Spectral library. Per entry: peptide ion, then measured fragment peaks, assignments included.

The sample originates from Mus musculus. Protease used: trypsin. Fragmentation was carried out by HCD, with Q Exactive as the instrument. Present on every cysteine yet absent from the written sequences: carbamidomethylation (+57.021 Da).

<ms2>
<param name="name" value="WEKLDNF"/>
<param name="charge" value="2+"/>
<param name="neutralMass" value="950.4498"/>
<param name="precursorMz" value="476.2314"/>
<mzs>120.0810 170.0600 159.0916 166.0862 427.1958 132.0809 765.3770 636.3372 787.3647 655.3068 129.1024 720.3553 216.1012 130.0653 436.6985 299.1018 620.2887 747.3647 540.2800 591.3165 445.2074 316.1283 362.6703 672.3324 371.2289 467.7181 472.2399 557.3079 385.6697 376.6673 263.1027 719.3566 592.3098 619.2855 486.2552 769.3466 394.1841 468.2421 748.3582 240.1339 601.2914 280.1284 436.2018 590.3175 786.3765 583.2709 637.3307 770.3395 271.1072 353.6636 173.1284 357.2131 454.2273 724.3303 730.3392 539.2993 314.1132 291.1653 201.1231 752.3206 246.0758 229.1177 296.1236 344.1435 471.2538 288.1339 600.2999 305.1554 133.0606 258.1454 160.0753 489.2607 230.0765 175.1186 235.1077 346.1843 332.1244 369.2146 343.1609 444.2205 800.4308 426.2341 508.2382 159.0781 555.2775 459.2053 565.2624 654.3233 573.3033 618.3235 627.3141 582.2880 512.2894 524.2263</mzs>
<intensities>100 91 60 40 32 31 27 20 20 19 18 17 13 13 13 13 12 12 12 11 10 10 10 10 9 9 9 9 9 9 8 8 8 8 8 8 8 8 7 7 7 7 7 7 7 7 7 7 7 7 7 6 6 6 6 6 5 5 5 5 5 5 5 5 5 5 5 5 5 4 4 4 4 4 3 3 3 3 3 3 3 2 2 2 2 2 2 2 2 2 2 2 2 2</intensities>
<ion>"F immonium" "" "W immonium" "y1" "b3-NH3" "" "y6" "y5" "" "b5-NH3" "" "" "" "" "" "" "" "y6-H2O" "b4-NH3" "" "" "b2" "" "b5" "internal EKL" "precursor-NH3++" "" "b4" "" "" "y2-NH3" "" "" "" "internal EKLD" "b6-NH3" "" "" "y6-NH3" "internal EK-H2O" "" "y2" "" "" "b6" "" "" "" "" "" "" "internal KLD" "" "" "" "b4-H2O" "" "" "internal LD-CO" "" "" "internal LD" "" "" "internal KLDN" "a2" "" "" "" "internal EK" "" "" "internal DN" "" "" "" "" "" "internal LDN" "b3" "" "" "y4" "" "" "" "" "b5-H2O" "" "y5-H2O" "" "" "" ""</ion>
</ms2>
P(correct): 99%

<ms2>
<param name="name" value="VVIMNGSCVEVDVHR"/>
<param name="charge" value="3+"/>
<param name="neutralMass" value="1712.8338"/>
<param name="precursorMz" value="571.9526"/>
<mzs>171.1492 221.1282 199.1440 662.3241 754.3818 169.1332 526.2722 175.1185 217.1366 242.1496 895.4493 312.1771 136.0752 853.4474 796.3784 903.4659 625.3409 1013.4822 1271.5798 411.2444 379.2074 249.1230 101.0714 187.0869 185.1646 133.0425 837.5092 374.7873 797.5901 169.4043 104.0528 147.1125 134.6169 380.5858 197.9878 229.6962 874.5405 735.0547 316.7656 149.2399</mzs>
<intensities>100 84 69 53 50 41 37 36 36 34 31 30 30 30 29 28 27 24 21 21 21 19 19 19 18 16 15 15 15 13 13 13 13 12 12 12 12 12 12 12</intensities>
<ion>"a2" "" "b2" "" "y6" "" "y4" "y1" "" "" "" "y2" "" "y7" "" "" "y5" "y8" "y11" "y3" "" "" "" "" "" "C(cam) immonium" "" "" "" "" "M immonium" "" "" "" "" "" "" "" "" ""</ion>
</ms2>
P(correct): 99%